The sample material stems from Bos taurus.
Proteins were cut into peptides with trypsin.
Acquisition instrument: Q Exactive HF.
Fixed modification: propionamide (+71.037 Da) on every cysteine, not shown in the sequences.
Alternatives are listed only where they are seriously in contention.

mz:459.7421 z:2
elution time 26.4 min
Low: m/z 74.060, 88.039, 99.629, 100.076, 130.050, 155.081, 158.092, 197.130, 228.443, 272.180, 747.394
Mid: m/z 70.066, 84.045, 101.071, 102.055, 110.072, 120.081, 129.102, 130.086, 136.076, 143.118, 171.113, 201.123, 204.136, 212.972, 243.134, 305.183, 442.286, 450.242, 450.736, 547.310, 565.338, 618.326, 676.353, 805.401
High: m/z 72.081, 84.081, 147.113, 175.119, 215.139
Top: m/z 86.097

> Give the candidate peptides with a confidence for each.
IEEELTGK
Confidence: secure, 99%

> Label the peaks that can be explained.
74.060 -> imm. T | 84.045 -> imm. E-H2O | 84.081 -> imm. K-NH3 | 86.097 -> imm. L/I | 102.055 -> imm. E | 129.102 -> y1-H2O | 130.086 -> y1-NH3 | 147.113 -> y1 | 201.123 -> y4-NH3++ | 204.136 -> y2 | 215.139 -> a2 | 243.134 -> b2 | 305.183 -> y3 | 450.736 -> precursor-H2O++ | 547.310 -> y5 | 676.353 -> y6 | 805.401 -> y7

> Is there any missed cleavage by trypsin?
No.

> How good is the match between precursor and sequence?
A theoretical m/z of 459.7426 puts the error at -1.0 ppm.

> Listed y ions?
y1, y2, y3, y5, y6 and y7.

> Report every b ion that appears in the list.
b2.